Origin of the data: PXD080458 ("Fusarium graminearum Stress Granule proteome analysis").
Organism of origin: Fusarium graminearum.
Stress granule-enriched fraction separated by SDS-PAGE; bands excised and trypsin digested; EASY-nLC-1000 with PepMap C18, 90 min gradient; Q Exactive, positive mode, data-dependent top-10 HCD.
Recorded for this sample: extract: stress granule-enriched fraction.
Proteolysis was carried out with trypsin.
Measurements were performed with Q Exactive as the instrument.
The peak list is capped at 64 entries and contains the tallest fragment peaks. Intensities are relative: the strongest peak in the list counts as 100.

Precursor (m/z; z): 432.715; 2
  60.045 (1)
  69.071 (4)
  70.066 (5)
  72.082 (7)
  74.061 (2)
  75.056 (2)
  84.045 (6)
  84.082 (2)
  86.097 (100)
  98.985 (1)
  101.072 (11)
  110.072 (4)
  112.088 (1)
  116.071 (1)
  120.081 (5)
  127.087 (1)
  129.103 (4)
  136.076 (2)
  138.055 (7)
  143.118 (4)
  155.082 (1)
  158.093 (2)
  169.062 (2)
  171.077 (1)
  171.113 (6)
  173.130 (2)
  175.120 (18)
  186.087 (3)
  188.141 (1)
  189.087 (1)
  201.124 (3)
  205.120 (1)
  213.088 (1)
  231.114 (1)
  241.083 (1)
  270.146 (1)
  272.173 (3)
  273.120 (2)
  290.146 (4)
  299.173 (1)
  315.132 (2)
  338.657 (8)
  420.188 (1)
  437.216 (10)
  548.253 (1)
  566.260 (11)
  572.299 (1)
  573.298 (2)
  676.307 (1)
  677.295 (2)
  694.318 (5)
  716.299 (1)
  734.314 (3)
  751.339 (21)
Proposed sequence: IGQEFDR 99%
Mods: none | Elemental formula: C37H57N11O13 | Calculated monoisotopic mass: 863.4137 Da | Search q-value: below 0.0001 | Species: Gibberella zeae | Order not shown by the fragments: none
Marked peaks: 84.045 = Imm-E-H2O, 86.097 = Imm-L/I, 101.072 = Imm-Q, 112.088 = Imm-R-NH3, 120.081 = Imm-F, 143.118 = a2, 158.093 = y1-NH3, 171.113 = b2, 175.120 = y1, 186.087 = int(GQ), 273.120 = y2-NH3, 290.146 = y2, 299.173 = b3, 315.132 = int(GQE), 338.657 = y5-H2O++, 420.188 = y3-NH3, 437.216 = y3, 548.253 = y4-H2O, 566.260 = y4, 676.307 = y5-H2O, 677.295 = y5-NH3, 694.318 = y5, 734.314 = y6-NH3, 751.339 = y6